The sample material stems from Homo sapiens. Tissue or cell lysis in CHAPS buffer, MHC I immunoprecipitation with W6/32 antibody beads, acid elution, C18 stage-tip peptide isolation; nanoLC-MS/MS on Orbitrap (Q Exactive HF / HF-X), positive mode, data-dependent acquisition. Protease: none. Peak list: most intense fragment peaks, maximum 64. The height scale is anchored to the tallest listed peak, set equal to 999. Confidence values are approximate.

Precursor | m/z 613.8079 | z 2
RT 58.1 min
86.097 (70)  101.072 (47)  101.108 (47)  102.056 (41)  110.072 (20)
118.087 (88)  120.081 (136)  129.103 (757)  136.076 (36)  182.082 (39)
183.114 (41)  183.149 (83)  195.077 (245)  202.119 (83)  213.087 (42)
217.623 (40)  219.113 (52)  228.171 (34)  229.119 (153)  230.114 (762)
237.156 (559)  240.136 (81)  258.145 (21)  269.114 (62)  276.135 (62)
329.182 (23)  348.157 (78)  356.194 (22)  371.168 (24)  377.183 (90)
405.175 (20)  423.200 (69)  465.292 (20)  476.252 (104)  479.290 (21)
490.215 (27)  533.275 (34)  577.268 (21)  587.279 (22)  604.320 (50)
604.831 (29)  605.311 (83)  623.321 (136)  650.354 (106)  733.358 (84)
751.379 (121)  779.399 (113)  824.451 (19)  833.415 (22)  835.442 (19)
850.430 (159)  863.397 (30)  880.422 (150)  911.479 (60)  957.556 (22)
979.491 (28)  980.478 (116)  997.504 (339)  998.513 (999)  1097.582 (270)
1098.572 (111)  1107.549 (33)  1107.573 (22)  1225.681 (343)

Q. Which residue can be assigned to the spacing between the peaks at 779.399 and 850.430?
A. A residue mass of 71.037, that of alanine (A), matches the observed gap of 71.031.

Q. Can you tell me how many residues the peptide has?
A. 10 residues long.

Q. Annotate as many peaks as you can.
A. 118.087 y1 | 650.354 y5 | 779.399 y6 | 850.430 y7 | 997.504 y8 | 230.114 b2 | 377.183 b3 | 577.268 b5 | 980.478 b8 | 229.119 y2-H2O | 833.415 y7-NH3 | 979.491 y8-H2O | 1107.549 y9-H2O | 213.087 b2-NH3 | 202.119 a2 | 329.182 internal-AEK | 348.157 internal-FAE | 476.252 internal-FAEK | 533.275 internal-EKFQ | 101.072 Q immonium | 101.108 K immonium | 102.056 E immonium | 120.081 F immonium

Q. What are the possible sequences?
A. TQFAEKFQEV
Estimated confidence: almost certain

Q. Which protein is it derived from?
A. Homer protein homolog 3 (HOMER3, Q9NSC5), residues 100 to 109.

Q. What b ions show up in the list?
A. b2, b3, b5 and b8.

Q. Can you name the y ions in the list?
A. y1, y5, y6, y7 and y8.